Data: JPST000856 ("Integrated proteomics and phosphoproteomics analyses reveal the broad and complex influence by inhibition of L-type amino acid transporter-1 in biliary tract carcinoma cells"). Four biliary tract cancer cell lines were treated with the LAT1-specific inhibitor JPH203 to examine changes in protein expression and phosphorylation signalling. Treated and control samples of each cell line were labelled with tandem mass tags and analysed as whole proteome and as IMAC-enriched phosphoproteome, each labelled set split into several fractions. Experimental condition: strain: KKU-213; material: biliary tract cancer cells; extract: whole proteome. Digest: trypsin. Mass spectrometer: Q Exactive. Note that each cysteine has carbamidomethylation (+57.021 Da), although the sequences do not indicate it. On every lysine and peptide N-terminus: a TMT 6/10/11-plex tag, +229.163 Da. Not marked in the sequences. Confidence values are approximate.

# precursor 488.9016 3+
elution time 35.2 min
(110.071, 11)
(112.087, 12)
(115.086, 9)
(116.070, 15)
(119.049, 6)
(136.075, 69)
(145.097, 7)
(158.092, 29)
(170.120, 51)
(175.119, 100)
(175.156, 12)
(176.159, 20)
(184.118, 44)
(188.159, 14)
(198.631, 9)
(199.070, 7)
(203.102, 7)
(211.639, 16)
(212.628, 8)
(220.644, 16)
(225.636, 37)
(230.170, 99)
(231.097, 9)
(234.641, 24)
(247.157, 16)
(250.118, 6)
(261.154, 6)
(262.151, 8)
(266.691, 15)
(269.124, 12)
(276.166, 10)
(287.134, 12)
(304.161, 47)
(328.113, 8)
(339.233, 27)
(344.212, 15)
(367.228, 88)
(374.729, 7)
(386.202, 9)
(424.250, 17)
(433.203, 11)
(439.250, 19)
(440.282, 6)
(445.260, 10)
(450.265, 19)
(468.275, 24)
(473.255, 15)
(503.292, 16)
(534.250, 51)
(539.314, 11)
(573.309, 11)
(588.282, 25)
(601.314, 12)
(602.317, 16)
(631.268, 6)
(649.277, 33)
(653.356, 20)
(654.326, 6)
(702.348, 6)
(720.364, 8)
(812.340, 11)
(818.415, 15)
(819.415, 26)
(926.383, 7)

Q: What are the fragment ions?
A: [(110.071, "H immonium"), (112.087, "R-NH3 immonium"), (136.075, "Y immonium"), (158.092, "y1-NH3"), (175.119, "y1"), (184.118, "b1^2"), (203.102, "int TE-CO"), (225.636, "b2-H2O^2"), (230.170, "tag ion"), (231.097, "int TE"), (234.641, "b2^2"), (261.154, "b3-H2O^2"), (287.134, "y2-NH3"), (304.161, "y2"), (339.233, "a1"), (367.228, "b1"), (433.203, "y3"), (440.282, "a2"), (450.265, "b2-H2O"), (468.275, "b2"), (534.250, "y4"), (539.314, "b3"), (631.268, "y5-H2O"), (649.277, "y5"), (653.356, "b4"), (812.340, "y6"), (926.383, "y7")]

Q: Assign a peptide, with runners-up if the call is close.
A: HTANYDTEER, probability 0.99